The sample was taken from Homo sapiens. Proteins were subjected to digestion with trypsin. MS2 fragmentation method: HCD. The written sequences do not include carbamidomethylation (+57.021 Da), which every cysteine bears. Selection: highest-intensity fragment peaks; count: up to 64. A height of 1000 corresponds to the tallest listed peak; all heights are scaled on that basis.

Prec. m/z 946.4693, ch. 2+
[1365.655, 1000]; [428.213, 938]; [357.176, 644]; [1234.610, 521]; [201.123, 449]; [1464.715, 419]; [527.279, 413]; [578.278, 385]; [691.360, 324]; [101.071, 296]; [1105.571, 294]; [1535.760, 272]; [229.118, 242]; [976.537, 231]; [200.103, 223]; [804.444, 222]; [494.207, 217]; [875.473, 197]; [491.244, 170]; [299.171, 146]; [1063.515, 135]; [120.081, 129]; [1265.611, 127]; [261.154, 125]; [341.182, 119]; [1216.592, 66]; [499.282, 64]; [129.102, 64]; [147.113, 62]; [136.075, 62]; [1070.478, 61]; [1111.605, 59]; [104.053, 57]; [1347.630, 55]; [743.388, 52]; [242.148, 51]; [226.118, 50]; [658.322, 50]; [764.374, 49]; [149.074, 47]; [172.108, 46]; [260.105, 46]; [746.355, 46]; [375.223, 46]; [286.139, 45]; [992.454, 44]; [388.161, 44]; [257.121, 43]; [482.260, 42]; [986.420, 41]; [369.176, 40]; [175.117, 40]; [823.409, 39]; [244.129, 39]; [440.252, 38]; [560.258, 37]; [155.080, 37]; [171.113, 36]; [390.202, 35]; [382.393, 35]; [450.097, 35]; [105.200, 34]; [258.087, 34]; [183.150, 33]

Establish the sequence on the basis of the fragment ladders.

The precursor, m/z 946.4693 with charge state 2+, has neutral mass 1890.924 Da.

In the y series, reading runs from the C-terminus and begins at water plus a proton (19.018):
y1 147.113: +128.095 = K
y2 261.154: +114.041 = N
y3 390.202: +129.048 = E
y4 491.244: +101.042 = T
y5 578.278: +87.034 = S
y6 691.360: +113.082 = L/I
y7 804.444: +113.084 = L/I
y8 875.473: +71.029 = A
y9 976.537: +101.064 = T
y10 1105.571: +129.034 = E
y11 1234.610: +129.039 = E
y12 1365.655: +131.045 = M
y13 1464.715: +99.060 = V
y14 1535.760: +71.045 = A
Spacing between the final y ion and MH+: 356.17 = an open gap

The b ladder begins at 1.007 (a proton) and is read from the N-terminus:
b2 229.118: +228.111 = maybe D + L/I, or E + V, or M + P; order not shown
b3 357.176: +128.058 = Q
b4 428.213: +71.037 = A
b5 527.279: +99.066 = V
b6 658.322: +131.043 = M

Partial sequence: [228.111]QAVMEETALLSTENK. Leu and Ile weigh the same, so both are written L.

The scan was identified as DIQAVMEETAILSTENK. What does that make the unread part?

The gap of 228.111 is DI, calculated 228.111.
The whole peptide comes to 1890.924 Da, against 1890.924 measured.

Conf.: secure
Peak labels: 147.113 (y1), 261.154 (y2), 390.202 (y3), 491.244 (y4), 578.278 (y5), 691.360 (y6), 804.444 (y7), 875.473 (y8), 976.537 (y9), 1105.571 (y10), 1234.610 (y11), 1365.655 (y12), 1464.715 (y13), 1535.760 (y14), 229.118 (b2), 357.176 (b3), 428.213 (b4), 527.279 (b5), 658.322 (b6), 129.102 (y1-H2O), 244.129 (y2-NH3), 1216.592 (y11-H2O), 1347.630 (y12-H2O), 823.409 (y15-H2O^2+), 1070.478 (b10-H2O), 201.123 (a2), 499.282 (a5), 171.113 (int AV), 172.108 (int QA-CO), 200.103 (int QA), 242.148 (int IQ), 299.171 (int QAV), 101.071 (immonium Q), 104.053 (immonium M)